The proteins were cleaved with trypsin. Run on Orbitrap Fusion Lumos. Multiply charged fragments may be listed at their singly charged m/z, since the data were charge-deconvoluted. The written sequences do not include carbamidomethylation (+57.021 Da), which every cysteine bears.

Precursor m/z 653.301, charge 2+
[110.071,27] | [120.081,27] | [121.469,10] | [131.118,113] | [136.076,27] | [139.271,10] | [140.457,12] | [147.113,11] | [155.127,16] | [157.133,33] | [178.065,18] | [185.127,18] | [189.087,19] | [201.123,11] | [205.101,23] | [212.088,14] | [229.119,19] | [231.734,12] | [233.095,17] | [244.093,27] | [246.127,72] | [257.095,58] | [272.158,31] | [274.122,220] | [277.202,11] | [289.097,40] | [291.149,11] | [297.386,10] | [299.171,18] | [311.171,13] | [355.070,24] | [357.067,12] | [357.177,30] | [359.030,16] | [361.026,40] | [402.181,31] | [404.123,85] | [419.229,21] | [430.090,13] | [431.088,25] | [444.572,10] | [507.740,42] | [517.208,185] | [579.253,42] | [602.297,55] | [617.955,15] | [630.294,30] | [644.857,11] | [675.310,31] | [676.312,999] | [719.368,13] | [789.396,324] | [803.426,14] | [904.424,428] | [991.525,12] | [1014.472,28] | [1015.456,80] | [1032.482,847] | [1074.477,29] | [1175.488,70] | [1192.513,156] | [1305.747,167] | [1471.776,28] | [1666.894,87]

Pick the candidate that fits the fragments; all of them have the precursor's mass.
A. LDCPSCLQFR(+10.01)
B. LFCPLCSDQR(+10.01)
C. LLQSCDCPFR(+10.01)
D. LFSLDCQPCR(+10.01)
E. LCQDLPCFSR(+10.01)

E
Matches among the b and y ions: 3 for A, 2 for B, 3 for C, 2 for D and 13 for E.

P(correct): 99%
What each peak is: 185.13: y1, 272.16: y2, 419.23: y3, 579.25: y4, 676.31: y5, 789.40: y6, 904.42: y7, 1032.48: y8, 1192.51: y9, 274.12: b2, 402.18: b3, 517.21: b4, 630.29: b5, 1014.47: y8-H2O, 1015.46: y8-NH3, 507.74: y8-H2O(2+), 1175.49: y9-NH3, 246.13: a2, 602.30: a5, 201.12: internal DL-CO, 229.12: internal DL, 244.09: internal QD, 289.10: internal CQ, 357.18: internal QDL, 404.12: internal CQD, 120.08: imm. F